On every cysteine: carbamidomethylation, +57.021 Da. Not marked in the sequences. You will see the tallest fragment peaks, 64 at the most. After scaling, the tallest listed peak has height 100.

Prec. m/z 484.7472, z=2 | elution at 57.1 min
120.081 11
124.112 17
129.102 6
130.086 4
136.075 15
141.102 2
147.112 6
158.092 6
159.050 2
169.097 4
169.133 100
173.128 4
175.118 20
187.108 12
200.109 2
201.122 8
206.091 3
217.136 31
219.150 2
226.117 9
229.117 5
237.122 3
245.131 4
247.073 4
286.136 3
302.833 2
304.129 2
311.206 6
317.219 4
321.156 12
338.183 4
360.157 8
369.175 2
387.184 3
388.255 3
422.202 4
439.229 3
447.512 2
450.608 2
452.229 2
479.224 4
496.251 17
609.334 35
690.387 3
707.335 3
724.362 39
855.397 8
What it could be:
1. LMDLGTYR (high, 99%)
Chemical formula: C42H69N11O13S
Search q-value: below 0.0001
Protein match: Small ribosomal subunit protein uS13 (rpsM, B4F1K6)
Neutral mass: 967.480 Da
Order not fixed by the main ion series: none
Ion assignments: y6 at 724.362 | y5 at 609.334 | a2 at 217.136 | y1 at 175.118 | y4 at 496.251 | imm. Y at 136.075 | y2-NH3 at 321.156 | int(DL-CO) at 201.122 | y7 at 855.397 | b3 at 360.157 | y1-NH3 at 158.092 | int(DL) at 229.117 | int(MD) at 247.073 | y2 at 338.183 | b2 at 245.131 | y4-NH3 at 479.224 | y3-NH3 at 422.202 | int(DLG) at 286.136 | int(DLGT) at 387.184 | y6-NH3 at 707.335 | y3 at 439.229

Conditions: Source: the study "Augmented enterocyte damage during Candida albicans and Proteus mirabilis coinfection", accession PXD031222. The study's record names Candida albicans and Proteus mirabilis HI4320. Sample details: strain: HI4320; medium: KBM cell culture medium; treatment: none (unconditioned medium); time: 5 h. The peptides come from proteins digested with trypsin. Acquisition instrument: Q Exactive HF.